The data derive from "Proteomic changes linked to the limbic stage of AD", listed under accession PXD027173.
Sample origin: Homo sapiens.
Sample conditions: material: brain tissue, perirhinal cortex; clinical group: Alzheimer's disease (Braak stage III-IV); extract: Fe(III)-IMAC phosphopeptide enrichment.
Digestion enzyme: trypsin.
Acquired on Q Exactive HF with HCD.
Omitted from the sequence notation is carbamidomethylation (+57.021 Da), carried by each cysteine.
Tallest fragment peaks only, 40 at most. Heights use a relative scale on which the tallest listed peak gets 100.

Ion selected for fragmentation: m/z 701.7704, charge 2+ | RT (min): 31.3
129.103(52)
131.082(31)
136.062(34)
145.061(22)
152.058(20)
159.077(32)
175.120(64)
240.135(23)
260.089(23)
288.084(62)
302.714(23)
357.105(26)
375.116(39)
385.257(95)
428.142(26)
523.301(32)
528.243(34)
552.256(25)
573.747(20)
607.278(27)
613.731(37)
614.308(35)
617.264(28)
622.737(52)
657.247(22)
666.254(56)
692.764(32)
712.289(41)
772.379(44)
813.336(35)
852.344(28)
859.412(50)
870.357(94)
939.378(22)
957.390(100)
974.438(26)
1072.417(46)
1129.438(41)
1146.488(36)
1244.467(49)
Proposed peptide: ASDGDSGTCS(ph)PLR (confidence 99%)
Mods: phosphorylation on S10
Calculated monoisotopic mass: 1401.5232 Da
Precursor mass error: +2.2 ppm
Share of listed intensity explained: 83%
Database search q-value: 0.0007
Protein match: Alpha-adducin (ADD1, P35611)
Residues: 422-434
Species: Homo sapiens
Neutral mass: 1401.526 Da
Order taken from the database: P11-L12
Fragment annotation: y(1) 175.120 | y(3) 385.257 | y(4) 552.256 | y(5) 712.289 | y(6) 813.336 | y(7) 870.357 | y(8) 957.390 | y(9) 1072.417 | y(10) 1129.438 | y(11) 1244.467 | y(11)^2 622.737 | y(12)^2 666.254 | b(2) 159.077 | y(5)-H3PO4 614.308 | y(7)-H3PO4 772.379 | y(7)-H2O 852.344 | y(8)-H3PO4 859.412 | y(8)-H2O 939.378 | y(9)-H3PO4 974.438 | y(11)-H3PO4 1146.488 | y(11)-H3PO4^2 573.747 | y(11)-H2O^2 613.731 | y(12)-H3PO4^2 617.264 | y(12)-H2O^2 657.247 | b(5)-H2O 428.142 | a(2) 131.082 | parent-H2O^2 692.764 | SG internal 145.061 | SDG internal 260.089 | DGD internal 288.084 | SDGD internal 375.116